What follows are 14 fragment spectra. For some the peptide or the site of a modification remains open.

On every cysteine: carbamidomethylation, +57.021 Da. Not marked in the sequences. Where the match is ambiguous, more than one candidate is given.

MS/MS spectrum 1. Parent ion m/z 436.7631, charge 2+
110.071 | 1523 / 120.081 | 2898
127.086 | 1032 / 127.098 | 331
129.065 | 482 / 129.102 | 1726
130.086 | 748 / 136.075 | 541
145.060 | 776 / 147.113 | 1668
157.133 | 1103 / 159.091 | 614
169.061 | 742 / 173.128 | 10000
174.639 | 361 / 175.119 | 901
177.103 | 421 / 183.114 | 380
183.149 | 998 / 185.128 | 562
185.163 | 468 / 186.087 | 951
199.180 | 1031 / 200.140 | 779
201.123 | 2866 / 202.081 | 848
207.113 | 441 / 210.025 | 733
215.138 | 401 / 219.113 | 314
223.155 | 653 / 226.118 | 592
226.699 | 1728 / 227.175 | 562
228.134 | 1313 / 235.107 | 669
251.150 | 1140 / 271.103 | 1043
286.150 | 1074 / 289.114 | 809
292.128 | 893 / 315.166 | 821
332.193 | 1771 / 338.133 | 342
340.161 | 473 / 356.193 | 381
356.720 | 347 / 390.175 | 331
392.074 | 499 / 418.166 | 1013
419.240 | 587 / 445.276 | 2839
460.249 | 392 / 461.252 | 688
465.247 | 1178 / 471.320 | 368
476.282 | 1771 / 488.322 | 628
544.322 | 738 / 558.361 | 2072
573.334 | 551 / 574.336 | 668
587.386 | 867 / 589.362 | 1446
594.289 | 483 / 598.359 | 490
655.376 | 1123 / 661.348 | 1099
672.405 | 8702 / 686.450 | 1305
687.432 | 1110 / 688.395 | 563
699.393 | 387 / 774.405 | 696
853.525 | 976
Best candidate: SLNILGQK [99%]
Mods: none | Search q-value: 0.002 | Residues whose order the peaks leave open: S1-L2
Peak identities: y1-H2O at 129.102; y1-NH3 at 130.086; y1 at 147.113; a2 at 173.128; b2-H2O at 183.114; b2 at 201.123; b3 at 315.166; y3 at 332.193; y4 at 445.276; y5 at 558.361; b6 at 598.359; y6-NH3 at 655.376; y6 at 672.405

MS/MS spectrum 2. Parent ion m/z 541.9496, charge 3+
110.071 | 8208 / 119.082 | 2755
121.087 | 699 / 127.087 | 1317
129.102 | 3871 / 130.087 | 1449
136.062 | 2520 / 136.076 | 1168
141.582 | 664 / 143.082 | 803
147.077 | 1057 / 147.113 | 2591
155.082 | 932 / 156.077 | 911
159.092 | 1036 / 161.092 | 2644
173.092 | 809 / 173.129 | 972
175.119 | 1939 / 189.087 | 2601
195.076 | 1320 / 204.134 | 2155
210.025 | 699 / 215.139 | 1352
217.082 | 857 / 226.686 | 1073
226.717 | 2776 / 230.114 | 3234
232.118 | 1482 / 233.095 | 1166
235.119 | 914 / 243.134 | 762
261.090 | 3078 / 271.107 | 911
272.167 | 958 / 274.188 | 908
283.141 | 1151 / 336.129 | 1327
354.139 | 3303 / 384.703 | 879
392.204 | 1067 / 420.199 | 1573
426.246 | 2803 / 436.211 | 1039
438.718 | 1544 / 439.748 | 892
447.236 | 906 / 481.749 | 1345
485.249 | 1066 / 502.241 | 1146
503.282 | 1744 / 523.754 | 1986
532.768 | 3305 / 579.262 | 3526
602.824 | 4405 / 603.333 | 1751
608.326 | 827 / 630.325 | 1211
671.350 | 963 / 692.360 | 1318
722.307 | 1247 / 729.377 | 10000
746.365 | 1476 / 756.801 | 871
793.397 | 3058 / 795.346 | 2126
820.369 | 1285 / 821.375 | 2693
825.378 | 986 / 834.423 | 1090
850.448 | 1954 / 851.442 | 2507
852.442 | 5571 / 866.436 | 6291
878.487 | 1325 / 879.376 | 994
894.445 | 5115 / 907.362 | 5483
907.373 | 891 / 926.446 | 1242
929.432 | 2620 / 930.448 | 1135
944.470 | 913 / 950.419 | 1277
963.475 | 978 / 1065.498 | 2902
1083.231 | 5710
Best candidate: PGQHPAASPTHPSAIR [70%]
Peak identities: imm(H) at 110.071; a2 at 127.087; b2 at 155.082; y1 at 175.119; y5^2 at 272.167; b3 at 283.141; a4 at 392.204; b4 at 420.199; y8^2 at 439.748; y12^2 at 602.824; y13^2 at 671.350; b8 at 746.365; y8 at 878.487; b10-H2O at 926.446; b10 at 944.470

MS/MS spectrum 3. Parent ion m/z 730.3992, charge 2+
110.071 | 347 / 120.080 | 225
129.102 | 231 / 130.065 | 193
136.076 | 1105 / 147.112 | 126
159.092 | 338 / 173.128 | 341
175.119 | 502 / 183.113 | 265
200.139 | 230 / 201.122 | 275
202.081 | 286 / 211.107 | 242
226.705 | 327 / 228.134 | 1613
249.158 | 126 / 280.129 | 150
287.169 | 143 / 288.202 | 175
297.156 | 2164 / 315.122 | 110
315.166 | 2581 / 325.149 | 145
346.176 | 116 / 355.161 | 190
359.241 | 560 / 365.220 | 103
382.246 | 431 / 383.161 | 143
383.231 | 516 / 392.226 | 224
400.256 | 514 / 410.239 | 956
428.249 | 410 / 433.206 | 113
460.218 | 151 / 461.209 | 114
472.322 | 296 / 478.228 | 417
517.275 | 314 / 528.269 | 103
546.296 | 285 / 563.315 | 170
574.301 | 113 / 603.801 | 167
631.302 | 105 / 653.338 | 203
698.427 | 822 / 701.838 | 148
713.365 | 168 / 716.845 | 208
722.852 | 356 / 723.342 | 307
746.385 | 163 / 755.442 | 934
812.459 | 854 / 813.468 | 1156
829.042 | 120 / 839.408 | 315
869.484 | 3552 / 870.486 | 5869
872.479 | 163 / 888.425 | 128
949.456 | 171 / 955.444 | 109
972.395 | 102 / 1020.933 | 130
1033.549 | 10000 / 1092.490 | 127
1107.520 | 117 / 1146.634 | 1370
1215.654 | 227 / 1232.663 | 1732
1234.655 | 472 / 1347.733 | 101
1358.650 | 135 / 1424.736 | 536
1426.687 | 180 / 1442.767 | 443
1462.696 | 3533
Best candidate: LNSLYGGGPEIAIR [99%]
Mods: none | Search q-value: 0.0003 | Residues whose order the peaks leave open: L1-N2, P9-E10
Peak identities: imm(Y) at 136.076; y1 at 175.119; a2 at 200.139; b2-NH3 at 211.107; b2 at 228.134; a3 at 287.169; y2 at 288.202; b3-H2O at 297.156; b3 at 315.166; y3 at 359.241; a4 at 400.256; b4-H2O at 410.239; b4 at 428.249; y4 at 472.322; internal-NSLY at 478.228; b6-NH3 at 631.302; y6 at 698.427; y7 at 755.442; y8 at 812.459; y9 at 869.484; y12 at 1232.663

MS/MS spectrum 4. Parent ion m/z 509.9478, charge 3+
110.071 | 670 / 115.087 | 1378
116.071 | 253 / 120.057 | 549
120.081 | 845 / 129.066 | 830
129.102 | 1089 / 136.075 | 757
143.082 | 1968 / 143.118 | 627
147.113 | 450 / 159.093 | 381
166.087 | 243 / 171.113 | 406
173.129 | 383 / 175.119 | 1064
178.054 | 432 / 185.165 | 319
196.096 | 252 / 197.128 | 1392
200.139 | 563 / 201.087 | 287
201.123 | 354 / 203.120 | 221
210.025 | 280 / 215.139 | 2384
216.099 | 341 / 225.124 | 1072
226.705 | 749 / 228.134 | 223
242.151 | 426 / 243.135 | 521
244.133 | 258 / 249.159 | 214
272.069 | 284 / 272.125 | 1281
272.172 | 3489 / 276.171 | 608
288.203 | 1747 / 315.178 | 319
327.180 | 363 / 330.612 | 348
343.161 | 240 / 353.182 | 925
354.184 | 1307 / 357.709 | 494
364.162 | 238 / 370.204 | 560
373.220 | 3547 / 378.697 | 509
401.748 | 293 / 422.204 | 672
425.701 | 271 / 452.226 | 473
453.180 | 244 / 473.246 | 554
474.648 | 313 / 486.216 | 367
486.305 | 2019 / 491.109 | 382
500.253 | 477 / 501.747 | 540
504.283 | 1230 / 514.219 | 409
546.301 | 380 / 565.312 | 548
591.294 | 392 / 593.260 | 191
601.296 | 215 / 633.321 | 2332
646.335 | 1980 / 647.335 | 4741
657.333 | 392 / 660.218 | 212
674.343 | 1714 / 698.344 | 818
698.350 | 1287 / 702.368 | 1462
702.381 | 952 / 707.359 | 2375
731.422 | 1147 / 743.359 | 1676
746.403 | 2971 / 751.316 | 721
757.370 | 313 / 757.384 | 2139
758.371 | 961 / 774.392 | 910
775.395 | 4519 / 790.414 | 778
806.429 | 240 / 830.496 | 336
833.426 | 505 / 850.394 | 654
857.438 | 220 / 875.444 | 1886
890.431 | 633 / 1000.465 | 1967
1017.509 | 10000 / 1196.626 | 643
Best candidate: KRPSYVVPTSLSHG [40%]
Peak identities: imm(H) at 110.071; imm(Y) at 136.075; y5 at 500.253; y6 at 601.296; y7 at 698.344; b6 at 731.422; b7 at 830.496

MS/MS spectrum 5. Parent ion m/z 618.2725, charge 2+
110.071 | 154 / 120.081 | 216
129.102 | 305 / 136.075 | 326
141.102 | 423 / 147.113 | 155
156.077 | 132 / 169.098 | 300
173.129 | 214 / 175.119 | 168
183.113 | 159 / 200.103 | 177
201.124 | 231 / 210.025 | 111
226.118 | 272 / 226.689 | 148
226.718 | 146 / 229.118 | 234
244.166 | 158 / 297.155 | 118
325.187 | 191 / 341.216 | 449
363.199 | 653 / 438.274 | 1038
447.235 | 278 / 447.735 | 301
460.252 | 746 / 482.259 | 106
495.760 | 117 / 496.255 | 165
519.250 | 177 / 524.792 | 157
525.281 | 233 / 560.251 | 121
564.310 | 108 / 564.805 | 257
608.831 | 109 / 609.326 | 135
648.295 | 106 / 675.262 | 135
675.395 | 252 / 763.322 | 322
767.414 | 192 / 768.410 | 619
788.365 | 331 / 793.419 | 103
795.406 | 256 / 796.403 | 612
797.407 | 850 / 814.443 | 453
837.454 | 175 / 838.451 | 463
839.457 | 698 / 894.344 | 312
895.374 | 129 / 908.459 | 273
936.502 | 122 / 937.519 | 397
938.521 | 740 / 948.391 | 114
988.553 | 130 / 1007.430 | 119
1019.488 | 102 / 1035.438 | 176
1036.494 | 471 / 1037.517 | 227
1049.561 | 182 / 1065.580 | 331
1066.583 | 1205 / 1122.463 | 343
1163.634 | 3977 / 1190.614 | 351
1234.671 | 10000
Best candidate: ISSCLDFEQH [85%]
Mods: only the fixed ones | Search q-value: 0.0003 | Residues whose order the peaks leave open: F7-Q9
Peak identities: imm(H) at 110.071; imm(F) at 120.081; y1 at 156.077; a2 at 173.129; b2-H2O at 183.113; b2 at 201.124; y4 at 560.251; y5 at 675.262; y6 at 788.365; y7 at 948.391; y8 at 1035.438; y9 at 1122.463

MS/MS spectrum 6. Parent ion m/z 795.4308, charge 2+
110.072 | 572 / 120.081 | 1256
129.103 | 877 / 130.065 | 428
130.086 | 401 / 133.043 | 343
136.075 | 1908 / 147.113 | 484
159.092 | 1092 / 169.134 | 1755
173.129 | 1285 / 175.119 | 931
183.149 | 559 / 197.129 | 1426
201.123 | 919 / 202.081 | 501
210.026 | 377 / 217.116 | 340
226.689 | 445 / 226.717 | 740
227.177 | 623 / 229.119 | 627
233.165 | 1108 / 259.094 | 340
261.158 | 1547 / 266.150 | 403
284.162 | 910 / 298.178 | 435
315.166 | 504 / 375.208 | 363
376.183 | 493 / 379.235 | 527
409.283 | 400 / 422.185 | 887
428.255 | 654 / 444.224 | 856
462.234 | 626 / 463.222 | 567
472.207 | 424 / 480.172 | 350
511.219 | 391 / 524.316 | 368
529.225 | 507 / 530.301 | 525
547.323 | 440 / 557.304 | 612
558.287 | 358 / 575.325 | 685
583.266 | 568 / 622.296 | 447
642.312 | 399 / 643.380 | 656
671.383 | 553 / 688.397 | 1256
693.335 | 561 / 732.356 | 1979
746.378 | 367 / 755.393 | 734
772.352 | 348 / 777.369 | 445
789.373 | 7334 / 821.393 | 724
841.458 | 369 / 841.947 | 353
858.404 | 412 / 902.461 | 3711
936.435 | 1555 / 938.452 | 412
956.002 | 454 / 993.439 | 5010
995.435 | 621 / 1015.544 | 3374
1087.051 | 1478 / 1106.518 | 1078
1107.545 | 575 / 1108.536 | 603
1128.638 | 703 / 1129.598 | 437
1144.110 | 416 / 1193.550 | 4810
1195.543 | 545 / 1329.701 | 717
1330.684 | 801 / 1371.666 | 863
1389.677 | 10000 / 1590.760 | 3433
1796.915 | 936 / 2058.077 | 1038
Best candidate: LFNSLLLGPTASNN(deam)K [70%] or LFNSLLLGPTASN(deam)NK [30%]
Positional isomers that this scan does not fully resolve.
Peak identities (top candidate): imm(F) at 120.081; y1-H2O at 129.103; y1-NH3 at 130.086; y1 at 147.113; a2 at 233.165; b2 at 261.158; internal-NSL at 315.166; b3 at 375.208; y3 at 376.183; internal-NSLL at 428.255; b4-H2O at 444.224; b4 at 462.234; y4 at 463.222; a5 at 547.323; b5-H2O at 557.304; b5-NH3 at 558.287; b5 at 575.325; b6-NH3 at 671.383; b6 at 688.397; y7 at 732.356; y8-NH3 at 772.352; y8 at 789.373; y9 at 902.461; y10 at 1015.544; y11 at 1128.638; y13 at 1329.701

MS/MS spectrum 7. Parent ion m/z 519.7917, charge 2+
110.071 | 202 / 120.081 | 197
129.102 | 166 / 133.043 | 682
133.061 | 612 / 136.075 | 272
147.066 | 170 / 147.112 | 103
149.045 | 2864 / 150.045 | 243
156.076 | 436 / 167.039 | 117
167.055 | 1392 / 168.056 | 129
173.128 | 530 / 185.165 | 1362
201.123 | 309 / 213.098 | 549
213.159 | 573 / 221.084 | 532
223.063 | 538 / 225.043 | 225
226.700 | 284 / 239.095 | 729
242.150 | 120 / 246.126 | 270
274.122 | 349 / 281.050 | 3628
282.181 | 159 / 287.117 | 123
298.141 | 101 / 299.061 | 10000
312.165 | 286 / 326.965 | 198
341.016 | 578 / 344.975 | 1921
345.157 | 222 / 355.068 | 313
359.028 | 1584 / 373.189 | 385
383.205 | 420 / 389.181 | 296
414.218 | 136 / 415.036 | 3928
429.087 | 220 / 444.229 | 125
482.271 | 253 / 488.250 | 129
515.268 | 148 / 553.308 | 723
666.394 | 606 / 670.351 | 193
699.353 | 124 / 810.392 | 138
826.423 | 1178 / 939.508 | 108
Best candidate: VLCLAVAVGH [99%]
Mods: only the fixed ones | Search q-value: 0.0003 | Residues whose order the peaks leave open: none
Peak identities: imm(H) at 110.071; imm(C(cam)) at 133.043; y1 at 156.076; a2 at 185.165; y2 at 213.098; b2 at 213.159; y3 at 312.165; b3 at 373.189; y4 at 383.205; y5 at 482.271; y6 at 553.308; y7 at 666.394; y8 at 826.423; y9 at 939.508

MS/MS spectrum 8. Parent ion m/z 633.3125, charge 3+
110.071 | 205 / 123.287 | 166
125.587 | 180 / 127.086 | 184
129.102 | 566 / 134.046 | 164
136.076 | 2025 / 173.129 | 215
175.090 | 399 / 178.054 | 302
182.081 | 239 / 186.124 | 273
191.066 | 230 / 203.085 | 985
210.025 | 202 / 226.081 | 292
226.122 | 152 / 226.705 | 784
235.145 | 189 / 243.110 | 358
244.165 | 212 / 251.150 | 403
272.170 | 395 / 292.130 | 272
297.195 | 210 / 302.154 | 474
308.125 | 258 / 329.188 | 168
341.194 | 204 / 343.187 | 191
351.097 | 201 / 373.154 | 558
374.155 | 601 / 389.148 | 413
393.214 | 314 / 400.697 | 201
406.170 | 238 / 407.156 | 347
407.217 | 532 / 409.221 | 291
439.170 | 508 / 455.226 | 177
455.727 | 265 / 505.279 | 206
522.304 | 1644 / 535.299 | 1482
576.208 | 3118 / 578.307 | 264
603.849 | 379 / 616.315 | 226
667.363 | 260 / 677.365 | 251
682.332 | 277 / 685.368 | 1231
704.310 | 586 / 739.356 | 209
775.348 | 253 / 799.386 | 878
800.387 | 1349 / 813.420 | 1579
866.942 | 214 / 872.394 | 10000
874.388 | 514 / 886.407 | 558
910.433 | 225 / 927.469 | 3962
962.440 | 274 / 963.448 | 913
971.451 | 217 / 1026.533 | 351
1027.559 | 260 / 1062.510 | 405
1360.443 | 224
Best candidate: LHSAIYQNVPAKPGACGD [99%]
Mods: only the fixed ones | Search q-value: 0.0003 | Residues whose order the peaks leave open: L1-H2, S3-A4, P13-A15
Peak identities: imm(H) at 110.071; y1 at 134.046; imm(Y) at 136.076; y2 at 191.066; internal-QN at 243.110; b2 at 251.150; internal-YQ at 292.130; internal-PAK at 297.195; b6^2 at 343.187; y3 at 351.097; internal-YQN at 406.170; b7^2 at 407.217; b4 at 409.221; b8-NH3^2 at 455.727; b5 at 522.304; y6 at 576.208; b6-H2O at 667.363; b6 at 685.368; y7 at 704.310; y8 at 775.348; b7 at 813.420; y9 at 872.394; b8 at 927.469; b9 at 1026.533

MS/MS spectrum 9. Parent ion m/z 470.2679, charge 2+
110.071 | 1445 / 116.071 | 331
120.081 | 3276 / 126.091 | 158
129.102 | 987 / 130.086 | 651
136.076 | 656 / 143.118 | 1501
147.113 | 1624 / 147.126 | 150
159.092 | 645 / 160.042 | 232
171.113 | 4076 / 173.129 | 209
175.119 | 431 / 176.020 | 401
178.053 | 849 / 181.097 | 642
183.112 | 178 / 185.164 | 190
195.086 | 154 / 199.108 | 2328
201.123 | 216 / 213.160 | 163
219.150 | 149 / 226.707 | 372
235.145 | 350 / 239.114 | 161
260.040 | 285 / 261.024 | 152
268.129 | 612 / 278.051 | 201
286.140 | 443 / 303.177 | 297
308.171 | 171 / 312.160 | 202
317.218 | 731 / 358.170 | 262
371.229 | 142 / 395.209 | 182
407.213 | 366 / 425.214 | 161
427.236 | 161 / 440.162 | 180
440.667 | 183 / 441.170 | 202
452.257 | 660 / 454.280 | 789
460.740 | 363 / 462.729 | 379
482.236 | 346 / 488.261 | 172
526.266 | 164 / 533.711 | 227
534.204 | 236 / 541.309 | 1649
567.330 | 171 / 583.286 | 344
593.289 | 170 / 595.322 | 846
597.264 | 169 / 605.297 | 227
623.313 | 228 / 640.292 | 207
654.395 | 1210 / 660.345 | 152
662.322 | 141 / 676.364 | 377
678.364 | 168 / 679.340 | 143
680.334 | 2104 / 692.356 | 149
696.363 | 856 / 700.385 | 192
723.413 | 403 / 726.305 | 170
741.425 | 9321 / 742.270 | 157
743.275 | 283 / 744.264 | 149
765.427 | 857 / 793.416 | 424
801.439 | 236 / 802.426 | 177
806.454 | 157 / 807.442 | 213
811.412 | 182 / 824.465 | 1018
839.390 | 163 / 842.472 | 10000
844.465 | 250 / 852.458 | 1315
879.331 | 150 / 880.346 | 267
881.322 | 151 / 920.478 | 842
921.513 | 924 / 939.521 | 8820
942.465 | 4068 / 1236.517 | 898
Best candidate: PTSLSHGIK [99%]
Mods: none | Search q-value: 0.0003 | Residues whose order the peaks leave open: none
Peak identities: imm(H) at 110.071; y1-H2O at 129.102; y1-NH3 at 130.086; y1 at 147.113; a2 at 171.113; internal-SL-CO at 173.129; b2-H2O at 181.097; internal-SL-H2O at 183.112; internal-HG at 195.086; b2 at 199.108; internal-SL at 201.123; b3-H2O at 268.129; b3 at 286.140; internal-HGI at 308.171; b6^2 at 312.160; y3 at 317.218; internal-SLSH at 425.214; y4 at 454.280; y5 at 541.309; a6 at 595.322; b6 at 623.313; y6 at 654.395; b7-H2O at 662.322; b7 at 680.334; y7-H2O at 723.413; y7 at 741.425; a8 at 765.427; b8 at 793.416; y8-H2O at 824.465; y8 at 842.472; prec at 939.521

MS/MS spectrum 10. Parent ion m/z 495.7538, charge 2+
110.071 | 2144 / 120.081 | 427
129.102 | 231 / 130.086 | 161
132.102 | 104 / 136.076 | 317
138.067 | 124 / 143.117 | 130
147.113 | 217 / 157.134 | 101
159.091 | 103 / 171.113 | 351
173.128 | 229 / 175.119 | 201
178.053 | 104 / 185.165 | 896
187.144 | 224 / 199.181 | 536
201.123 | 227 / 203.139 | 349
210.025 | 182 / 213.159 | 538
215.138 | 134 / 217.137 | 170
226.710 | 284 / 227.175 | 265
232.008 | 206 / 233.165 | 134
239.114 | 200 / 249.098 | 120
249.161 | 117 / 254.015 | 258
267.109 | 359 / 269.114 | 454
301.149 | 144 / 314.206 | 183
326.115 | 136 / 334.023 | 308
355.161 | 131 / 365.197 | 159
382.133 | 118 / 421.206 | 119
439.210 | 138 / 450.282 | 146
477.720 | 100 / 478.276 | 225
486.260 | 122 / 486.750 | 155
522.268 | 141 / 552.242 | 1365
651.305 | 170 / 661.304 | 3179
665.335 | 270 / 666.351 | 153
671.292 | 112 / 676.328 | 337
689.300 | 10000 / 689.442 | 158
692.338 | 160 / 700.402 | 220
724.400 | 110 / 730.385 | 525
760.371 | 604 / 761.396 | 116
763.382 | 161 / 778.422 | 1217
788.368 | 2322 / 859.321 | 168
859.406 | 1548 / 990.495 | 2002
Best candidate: HEDLGHVAL [98%]
Mods: none | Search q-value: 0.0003 | Residues whose order the peaks leave open: H1-E2, L4-G5
Peak identities: imm(H) at 110.071; y1 at 132.102; internal-LG-CO at 143.117; internal-LG at 171.113; y2 at 203.139; a2 at 239.114; b2-H2O at 249.098; b2 at 267.109; b3 at 382.133; b8-H2O^2 at 421.206; prec-H2O^2 at 486.750; b5 at 552.242; a6 at 661.304; b6-H2O at 671.292; b6 at 689.300; y7 at 724.400; a7 at 760.371; b7 at 788.368; b8 at 859.406; prec at 990.495

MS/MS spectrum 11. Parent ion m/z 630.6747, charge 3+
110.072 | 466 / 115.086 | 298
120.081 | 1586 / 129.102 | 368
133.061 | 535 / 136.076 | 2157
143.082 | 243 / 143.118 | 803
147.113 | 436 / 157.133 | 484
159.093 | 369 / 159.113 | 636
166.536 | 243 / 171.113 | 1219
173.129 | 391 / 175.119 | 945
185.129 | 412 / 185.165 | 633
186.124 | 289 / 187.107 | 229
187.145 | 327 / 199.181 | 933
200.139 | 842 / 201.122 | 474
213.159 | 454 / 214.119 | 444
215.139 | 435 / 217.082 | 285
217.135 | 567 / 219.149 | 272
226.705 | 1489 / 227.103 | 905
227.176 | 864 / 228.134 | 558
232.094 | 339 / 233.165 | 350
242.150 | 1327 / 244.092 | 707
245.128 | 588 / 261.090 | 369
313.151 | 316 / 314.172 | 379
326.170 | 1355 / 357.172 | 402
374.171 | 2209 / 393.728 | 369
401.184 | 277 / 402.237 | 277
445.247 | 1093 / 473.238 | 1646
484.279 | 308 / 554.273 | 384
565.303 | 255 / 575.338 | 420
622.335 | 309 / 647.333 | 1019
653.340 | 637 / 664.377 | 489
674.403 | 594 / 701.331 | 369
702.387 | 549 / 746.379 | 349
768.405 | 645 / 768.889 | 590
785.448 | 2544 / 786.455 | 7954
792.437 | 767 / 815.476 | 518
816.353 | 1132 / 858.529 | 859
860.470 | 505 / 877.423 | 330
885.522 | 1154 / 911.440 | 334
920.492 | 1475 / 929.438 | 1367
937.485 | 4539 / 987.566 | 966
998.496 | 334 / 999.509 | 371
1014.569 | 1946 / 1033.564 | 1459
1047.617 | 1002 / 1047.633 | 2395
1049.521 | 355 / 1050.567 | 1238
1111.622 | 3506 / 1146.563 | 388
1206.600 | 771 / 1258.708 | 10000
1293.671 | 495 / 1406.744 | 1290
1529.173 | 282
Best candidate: AVALEIGADLPSNHVIDR [90%]
Mods: none | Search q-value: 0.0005 | Residues whose order the peaks leave open: A1-V2, G7-L10, S12-D17
Peak identities: imm(H) at 110.072; a2 at 143.118; b2 at 171.113; y1 at 175.119; b3 at 242.150; b5 at 484.279; y5-NH3 at 622.335; y12^2 at 647.333; y14^2 at 768.405; b16-NH3^2 at 792.437; y16^2 at 860.470; y8 at 937.485; b11 at 1050.567; y12 at 1293.671; y13 at 1406.744

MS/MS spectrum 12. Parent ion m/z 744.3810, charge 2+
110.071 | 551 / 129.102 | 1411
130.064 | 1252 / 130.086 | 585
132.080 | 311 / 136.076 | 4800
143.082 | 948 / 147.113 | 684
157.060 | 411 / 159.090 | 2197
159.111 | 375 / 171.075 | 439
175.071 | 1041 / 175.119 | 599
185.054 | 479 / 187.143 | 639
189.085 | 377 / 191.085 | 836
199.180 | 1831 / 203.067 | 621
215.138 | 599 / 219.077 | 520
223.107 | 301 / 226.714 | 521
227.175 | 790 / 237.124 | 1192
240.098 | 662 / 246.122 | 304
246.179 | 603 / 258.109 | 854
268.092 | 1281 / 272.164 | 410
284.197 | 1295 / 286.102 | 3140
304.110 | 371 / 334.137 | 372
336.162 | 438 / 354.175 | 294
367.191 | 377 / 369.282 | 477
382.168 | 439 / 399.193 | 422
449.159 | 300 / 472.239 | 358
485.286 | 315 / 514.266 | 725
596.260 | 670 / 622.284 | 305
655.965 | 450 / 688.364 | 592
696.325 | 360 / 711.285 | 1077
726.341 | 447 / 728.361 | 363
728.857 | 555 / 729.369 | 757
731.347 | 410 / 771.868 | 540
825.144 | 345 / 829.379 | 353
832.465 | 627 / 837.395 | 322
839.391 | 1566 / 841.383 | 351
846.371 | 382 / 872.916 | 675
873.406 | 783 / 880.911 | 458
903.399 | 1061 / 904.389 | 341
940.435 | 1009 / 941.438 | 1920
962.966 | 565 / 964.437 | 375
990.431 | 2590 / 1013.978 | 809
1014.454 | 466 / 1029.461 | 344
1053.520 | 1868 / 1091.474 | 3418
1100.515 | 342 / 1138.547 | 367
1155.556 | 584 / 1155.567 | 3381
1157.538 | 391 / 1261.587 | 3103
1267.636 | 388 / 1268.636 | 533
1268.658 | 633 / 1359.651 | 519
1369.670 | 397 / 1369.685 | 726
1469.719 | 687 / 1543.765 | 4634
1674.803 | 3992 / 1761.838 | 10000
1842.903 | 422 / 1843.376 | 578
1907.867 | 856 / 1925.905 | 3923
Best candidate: LIGLTSGDMDVNPR [99%]
Mods: none | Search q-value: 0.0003 | Residues whose order the peaks leave open: M9-D10, V11-P13
Peak identities: y1 at 175.119; a2 at 199.180; b2 at 227.175; b3 at 284.197; y4 at 485.286; y12-H2O^2 at 622.284; y6 at 731.347; y7 at 846.371; y8 at 903.399; y9 at 990.431; y10 at 1091.474; y12 at 1261.587

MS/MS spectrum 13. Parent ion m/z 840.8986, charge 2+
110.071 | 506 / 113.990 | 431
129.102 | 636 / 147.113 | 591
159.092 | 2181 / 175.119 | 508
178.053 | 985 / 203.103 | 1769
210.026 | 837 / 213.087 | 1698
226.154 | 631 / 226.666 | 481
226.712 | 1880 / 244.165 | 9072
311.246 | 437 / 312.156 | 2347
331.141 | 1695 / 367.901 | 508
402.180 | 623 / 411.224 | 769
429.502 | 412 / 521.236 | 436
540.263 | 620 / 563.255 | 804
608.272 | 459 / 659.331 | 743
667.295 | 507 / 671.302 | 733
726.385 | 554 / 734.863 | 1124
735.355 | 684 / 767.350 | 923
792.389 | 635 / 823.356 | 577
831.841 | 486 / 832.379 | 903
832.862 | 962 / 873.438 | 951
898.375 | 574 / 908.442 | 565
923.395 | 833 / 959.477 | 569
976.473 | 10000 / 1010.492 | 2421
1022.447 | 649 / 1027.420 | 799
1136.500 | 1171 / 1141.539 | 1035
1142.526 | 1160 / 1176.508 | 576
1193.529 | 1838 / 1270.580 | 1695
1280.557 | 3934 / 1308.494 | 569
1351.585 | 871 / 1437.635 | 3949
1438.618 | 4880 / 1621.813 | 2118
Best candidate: PDVVEMHDVTAQDPK [99%]
Mods: none | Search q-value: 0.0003 | Residues whose order the peaks leave open: P1-D2, T10-D13
Peak identities: imm(H) at 110.071; y1-H2O at 129.102; y1 at 147.113; b2 at 213.087; y2-H2O at 226.154; y2 at 244.165; b3 at 312.156; b4 at 411.224; b5 at 540.263; y6 at 659.331; b6 at 671.302; y13^2 at 734.863; prec-NH3^2 at 832.379; y8 at 873.438; b8 at 923.395; y9 at 1010.492; b9 at 1022.447; y10 at 1141.539; y11 at 1270.580; b13 at 1437.635

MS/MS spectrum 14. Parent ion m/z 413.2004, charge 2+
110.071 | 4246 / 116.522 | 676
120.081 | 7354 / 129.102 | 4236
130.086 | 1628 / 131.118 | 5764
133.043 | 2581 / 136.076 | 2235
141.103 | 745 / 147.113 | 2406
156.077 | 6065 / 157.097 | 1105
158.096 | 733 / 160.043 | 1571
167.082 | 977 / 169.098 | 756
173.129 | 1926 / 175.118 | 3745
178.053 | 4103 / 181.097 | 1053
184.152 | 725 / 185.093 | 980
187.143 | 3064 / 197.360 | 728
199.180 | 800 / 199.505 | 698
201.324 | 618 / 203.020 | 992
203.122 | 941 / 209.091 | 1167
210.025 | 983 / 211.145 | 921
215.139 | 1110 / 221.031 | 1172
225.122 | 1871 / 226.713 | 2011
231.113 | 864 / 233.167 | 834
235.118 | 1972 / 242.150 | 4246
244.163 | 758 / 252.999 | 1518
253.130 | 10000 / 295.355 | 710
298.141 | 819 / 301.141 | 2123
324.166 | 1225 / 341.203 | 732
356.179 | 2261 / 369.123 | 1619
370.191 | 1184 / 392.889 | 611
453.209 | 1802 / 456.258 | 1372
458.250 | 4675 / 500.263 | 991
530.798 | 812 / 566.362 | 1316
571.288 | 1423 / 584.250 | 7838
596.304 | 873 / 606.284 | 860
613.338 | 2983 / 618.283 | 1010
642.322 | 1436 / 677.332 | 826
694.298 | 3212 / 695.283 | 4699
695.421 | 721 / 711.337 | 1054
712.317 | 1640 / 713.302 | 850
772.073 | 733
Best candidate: LQMEAPH [99%]
Mods: none | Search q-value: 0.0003 | Residues whose order the peaks leave open: L1-Q2
Peak identities: imm(H) at 110.071; y1 at 156.077; b2-NH3 at 225.122; y2-H2O at 235.118; b2 at 242.150; y2 at 253.130; internal-EAP at 298.141; y3 at 324.166; y4 at 453.209; y5 at 584.250; y6-H2O at 694.298; y6-NH3 at 695.283

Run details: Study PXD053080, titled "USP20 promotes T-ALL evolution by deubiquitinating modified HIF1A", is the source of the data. organism=Homo sapiens. The digesting enzyme was trypsin. The instrument was Orbitrap Exploris 480. Charge deconvolution was applied to those fragments whose charge was readable.